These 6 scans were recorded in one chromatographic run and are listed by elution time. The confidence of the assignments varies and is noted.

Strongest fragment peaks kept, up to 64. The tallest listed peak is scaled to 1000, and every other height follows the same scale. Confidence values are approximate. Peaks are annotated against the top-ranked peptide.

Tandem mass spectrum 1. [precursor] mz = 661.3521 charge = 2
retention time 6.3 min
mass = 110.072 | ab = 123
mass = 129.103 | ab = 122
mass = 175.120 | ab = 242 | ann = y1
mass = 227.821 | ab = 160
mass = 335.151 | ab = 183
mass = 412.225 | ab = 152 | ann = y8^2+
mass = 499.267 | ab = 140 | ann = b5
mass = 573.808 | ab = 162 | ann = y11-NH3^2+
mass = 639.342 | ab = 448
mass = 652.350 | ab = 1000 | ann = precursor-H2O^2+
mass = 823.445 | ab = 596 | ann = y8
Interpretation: GTPSRPPQAPASR, uncertain, 60%
Measured neutral mass: 1320.690 Da

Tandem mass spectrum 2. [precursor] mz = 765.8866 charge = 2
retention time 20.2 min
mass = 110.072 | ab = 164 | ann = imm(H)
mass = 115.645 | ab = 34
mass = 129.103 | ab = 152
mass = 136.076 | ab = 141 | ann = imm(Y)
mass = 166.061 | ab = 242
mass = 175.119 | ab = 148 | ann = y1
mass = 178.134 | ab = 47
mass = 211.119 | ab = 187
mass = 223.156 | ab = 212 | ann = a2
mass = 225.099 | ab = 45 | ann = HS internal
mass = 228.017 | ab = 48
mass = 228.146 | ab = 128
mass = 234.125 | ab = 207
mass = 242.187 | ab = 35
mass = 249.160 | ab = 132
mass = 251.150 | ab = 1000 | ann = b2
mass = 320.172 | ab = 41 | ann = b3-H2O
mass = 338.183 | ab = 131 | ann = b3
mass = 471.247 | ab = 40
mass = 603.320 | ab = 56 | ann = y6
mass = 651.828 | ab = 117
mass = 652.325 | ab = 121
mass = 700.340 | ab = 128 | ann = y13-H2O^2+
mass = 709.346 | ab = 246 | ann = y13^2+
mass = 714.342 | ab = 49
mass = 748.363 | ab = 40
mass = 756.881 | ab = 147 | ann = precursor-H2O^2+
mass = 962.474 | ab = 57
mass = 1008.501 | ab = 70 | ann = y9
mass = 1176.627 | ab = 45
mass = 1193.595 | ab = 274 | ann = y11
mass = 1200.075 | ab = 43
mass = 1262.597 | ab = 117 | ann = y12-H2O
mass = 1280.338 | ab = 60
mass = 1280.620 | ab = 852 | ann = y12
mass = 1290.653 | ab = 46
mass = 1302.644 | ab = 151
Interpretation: LHSGQEYLSNAVGR, probable, 90%
Mods: none
Elemental formula: C65H103N21O22
Measured neutral mass: 1529.759 Da

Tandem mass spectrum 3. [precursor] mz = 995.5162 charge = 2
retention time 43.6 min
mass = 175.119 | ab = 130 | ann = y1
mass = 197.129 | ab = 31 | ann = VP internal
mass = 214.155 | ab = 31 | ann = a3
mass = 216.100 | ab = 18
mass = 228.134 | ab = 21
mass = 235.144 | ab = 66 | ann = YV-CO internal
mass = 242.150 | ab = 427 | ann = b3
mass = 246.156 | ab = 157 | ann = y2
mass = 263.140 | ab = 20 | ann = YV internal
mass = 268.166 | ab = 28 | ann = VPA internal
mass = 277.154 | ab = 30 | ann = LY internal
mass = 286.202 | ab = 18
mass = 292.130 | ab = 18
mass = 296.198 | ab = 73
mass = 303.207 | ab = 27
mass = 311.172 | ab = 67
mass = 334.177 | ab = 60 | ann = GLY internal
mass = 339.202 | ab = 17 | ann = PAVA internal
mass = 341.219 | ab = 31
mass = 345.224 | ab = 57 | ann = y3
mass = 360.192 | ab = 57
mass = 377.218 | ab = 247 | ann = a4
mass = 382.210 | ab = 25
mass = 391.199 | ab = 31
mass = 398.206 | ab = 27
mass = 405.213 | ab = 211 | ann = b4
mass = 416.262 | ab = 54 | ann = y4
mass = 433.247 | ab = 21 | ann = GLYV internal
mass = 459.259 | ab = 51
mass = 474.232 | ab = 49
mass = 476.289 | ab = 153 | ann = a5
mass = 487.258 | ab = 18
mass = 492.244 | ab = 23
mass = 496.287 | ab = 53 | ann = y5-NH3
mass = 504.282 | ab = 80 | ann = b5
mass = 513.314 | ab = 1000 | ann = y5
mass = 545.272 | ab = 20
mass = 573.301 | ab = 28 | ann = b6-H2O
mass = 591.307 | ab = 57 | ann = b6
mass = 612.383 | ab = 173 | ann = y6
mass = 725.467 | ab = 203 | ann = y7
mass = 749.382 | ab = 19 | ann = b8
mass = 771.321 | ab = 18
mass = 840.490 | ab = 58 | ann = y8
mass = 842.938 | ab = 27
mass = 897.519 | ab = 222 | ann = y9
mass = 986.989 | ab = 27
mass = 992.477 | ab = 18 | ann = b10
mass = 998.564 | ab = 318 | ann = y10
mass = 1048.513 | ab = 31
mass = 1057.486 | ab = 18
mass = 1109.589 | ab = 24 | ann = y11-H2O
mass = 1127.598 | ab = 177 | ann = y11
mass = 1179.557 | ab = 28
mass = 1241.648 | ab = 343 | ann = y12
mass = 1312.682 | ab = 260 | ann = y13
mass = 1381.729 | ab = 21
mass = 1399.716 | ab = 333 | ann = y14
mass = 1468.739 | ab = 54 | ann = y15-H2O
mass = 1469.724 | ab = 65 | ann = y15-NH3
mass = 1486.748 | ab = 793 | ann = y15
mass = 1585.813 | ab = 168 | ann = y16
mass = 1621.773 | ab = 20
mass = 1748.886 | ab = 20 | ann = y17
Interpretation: AGLYVSSANETGDIVPAVAR, secure, 99%
Mods: none
Elemental formula: C86H140N24O30
Measured neutral mass: 1989.018 Da

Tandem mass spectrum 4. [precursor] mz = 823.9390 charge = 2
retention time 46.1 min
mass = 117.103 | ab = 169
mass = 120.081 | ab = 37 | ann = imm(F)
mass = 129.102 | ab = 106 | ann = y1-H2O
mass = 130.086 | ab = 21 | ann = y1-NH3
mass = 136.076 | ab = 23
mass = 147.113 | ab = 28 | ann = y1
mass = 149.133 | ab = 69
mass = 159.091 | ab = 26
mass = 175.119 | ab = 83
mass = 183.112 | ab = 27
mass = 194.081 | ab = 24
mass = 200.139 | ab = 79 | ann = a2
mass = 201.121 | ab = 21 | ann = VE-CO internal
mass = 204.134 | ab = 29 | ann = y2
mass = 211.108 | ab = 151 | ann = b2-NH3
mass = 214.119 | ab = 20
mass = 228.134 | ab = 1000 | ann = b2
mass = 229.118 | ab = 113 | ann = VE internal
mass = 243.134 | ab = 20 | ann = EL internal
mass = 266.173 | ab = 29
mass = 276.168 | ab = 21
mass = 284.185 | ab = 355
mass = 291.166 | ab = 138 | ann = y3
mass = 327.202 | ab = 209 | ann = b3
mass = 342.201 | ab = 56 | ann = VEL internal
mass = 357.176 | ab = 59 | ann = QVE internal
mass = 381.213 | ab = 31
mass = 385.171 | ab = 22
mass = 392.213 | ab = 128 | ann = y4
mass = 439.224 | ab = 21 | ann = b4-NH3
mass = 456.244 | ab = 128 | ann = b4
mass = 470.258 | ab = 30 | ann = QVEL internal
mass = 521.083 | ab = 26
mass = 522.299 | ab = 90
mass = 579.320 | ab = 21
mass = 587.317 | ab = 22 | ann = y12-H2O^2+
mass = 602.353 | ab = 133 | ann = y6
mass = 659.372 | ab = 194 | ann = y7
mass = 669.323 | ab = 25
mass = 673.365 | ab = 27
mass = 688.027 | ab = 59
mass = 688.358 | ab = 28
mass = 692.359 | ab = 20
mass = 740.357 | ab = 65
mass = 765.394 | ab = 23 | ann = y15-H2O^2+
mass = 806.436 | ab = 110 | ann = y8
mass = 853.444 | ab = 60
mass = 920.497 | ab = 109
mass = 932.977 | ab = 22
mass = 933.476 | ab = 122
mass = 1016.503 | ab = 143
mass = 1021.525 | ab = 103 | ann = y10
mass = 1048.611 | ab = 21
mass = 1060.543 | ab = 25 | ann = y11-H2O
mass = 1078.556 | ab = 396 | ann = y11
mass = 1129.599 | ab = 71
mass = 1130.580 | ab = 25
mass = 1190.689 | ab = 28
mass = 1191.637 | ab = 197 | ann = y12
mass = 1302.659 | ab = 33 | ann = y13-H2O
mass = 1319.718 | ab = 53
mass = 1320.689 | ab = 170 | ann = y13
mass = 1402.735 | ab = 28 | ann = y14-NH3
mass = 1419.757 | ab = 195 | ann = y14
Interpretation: VQVELGTNFGPLTSGK, secure, 99%
Mods: none
Elemental formula: C73H119N19O24
Measured neutral mass: 1645.863 Da

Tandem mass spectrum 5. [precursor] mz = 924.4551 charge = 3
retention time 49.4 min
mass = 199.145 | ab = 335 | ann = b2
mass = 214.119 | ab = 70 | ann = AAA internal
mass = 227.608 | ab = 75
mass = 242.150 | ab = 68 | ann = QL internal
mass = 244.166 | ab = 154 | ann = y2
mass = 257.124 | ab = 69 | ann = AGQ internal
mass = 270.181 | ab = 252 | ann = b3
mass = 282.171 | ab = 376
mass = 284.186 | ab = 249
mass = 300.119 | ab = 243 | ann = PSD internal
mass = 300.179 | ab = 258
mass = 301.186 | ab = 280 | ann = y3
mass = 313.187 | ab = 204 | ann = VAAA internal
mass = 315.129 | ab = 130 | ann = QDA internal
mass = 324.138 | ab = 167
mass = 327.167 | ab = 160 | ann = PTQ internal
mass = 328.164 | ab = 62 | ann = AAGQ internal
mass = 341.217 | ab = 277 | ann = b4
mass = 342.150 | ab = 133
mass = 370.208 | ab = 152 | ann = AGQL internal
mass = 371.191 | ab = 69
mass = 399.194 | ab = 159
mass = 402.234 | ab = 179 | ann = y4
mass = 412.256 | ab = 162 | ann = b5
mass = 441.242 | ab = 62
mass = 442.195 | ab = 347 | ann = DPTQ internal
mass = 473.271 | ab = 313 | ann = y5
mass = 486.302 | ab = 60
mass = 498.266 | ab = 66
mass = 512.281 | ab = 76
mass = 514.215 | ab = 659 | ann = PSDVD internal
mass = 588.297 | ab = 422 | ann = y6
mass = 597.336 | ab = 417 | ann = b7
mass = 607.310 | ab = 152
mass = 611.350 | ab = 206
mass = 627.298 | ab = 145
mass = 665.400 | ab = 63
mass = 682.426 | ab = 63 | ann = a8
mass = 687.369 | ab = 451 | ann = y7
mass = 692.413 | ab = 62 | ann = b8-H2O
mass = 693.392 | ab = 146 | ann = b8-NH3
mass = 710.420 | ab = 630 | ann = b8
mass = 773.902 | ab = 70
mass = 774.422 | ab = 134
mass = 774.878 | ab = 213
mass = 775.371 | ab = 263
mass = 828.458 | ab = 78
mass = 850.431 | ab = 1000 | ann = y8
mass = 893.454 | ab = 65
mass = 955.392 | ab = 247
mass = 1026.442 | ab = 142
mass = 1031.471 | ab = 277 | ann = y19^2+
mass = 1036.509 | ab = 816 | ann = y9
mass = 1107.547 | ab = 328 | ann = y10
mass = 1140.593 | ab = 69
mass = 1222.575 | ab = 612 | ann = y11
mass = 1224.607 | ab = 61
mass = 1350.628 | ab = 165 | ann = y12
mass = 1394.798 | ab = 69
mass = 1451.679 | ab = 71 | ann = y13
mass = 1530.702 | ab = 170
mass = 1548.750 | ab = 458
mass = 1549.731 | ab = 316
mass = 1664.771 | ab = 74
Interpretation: VVAAAGQLPSDVDPTQDAWYVDATGPK, secure, 99%
Mods: none
Elemental formula: C123H187N31O42
Measured neutral mass: 2770.343 Da

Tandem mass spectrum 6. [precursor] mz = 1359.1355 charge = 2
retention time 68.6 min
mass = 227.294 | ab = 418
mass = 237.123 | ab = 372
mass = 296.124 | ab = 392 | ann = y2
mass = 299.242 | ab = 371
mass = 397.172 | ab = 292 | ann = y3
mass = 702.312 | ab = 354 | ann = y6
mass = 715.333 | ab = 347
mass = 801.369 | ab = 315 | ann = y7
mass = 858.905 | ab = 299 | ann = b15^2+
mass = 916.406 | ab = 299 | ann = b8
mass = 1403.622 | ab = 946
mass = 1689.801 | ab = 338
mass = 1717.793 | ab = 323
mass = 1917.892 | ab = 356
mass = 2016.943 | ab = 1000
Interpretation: IRNESNSDSWNVTNVSLVFSATYN, probable, 90%
Mods: none
Elemental formula: C117H177N33O42
Measured neutral mass: 2716.256 Da

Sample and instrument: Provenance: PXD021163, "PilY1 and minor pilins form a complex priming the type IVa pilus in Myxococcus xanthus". Sample organism: Myxococcus xanthus DK 1622. Recorded for this sample: strain: DK1622 derivative. Peptides were generated by digestion with trypsin. Tandem mass spectra were obtained on Q Exactive.